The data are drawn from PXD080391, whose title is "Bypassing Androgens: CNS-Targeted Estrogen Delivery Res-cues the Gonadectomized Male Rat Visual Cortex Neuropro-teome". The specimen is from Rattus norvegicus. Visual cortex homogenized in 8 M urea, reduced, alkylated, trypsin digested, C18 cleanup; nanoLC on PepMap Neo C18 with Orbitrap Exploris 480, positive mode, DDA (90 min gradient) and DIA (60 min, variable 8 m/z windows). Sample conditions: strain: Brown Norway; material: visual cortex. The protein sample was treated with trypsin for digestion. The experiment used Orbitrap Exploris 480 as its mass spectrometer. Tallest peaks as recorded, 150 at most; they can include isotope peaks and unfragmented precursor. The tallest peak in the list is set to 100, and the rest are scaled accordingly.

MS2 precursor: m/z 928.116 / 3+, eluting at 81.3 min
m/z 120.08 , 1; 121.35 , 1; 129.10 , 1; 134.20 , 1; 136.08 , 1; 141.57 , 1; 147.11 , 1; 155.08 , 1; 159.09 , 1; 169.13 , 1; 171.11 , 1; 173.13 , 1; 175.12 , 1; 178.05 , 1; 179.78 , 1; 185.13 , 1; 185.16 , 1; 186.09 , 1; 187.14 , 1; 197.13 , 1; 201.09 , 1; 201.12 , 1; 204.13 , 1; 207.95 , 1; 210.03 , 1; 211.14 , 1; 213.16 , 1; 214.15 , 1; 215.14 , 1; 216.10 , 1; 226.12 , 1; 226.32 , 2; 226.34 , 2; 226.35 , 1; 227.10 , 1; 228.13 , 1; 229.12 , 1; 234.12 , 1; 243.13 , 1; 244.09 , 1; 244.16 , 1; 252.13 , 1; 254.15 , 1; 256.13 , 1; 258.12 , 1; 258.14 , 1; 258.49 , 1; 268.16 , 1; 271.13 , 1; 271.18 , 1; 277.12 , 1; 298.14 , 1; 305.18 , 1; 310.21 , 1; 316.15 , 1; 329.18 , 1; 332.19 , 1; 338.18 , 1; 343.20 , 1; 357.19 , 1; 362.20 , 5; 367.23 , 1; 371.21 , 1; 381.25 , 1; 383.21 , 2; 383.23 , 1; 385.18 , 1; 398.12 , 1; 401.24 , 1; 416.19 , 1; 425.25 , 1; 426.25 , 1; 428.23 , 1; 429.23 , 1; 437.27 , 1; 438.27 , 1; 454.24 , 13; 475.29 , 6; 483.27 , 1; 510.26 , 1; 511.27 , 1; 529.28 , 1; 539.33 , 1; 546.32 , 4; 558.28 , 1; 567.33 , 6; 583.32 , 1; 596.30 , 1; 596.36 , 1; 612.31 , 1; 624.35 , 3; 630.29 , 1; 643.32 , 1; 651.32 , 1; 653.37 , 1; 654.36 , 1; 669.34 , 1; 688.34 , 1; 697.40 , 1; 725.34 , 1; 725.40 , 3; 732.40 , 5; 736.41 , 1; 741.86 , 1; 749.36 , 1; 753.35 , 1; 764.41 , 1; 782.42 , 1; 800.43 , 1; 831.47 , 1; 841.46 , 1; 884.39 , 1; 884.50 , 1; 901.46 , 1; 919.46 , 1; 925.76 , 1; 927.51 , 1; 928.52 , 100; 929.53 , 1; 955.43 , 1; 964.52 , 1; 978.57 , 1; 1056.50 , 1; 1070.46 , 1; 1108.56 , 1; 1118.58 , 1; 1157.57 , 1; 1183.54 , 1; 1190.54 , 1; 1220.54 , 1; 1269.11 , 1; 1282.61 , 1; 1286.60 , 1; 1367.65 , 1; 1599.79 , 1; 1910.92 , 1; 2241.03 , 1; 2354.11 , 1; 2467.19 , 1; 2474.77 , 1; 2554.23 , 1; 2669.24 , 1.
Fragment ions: 120.08 imm F, 175.12 y1, 201.12 a2, 229.12 b2, 298.14 b3-18, 316.15 b3, 401.24 a4, 429.23 b4, 510.26 y4, 643.32 b11^2, 741.86 b13-18^2, 753.35 y6, 884.39 y7, 955.43 y8, 1056.50 y18^2, 1070.46 y9, 1157.57 b10, 1183.54 y10, 1269.11 y22-17^2, 1282.61 y11, 1599.79 b14, 2241.03 y19, 2354.11 y20, 2467.19 y21, 2554.23 y22, 2669.24 y23
Peptide: IDSLLESDRQQSQVLDAMQDSFTR 0.90
Chemical formula: C115H188N34O44S
From protein: Clusterin (Clu, P05371)
Species: Rattus norvegicus
Precursor neutral mass: 2781.326 Da
Order not shown by the fragments: S7-Q10, S12-Q13, Q19-D20, S21-T23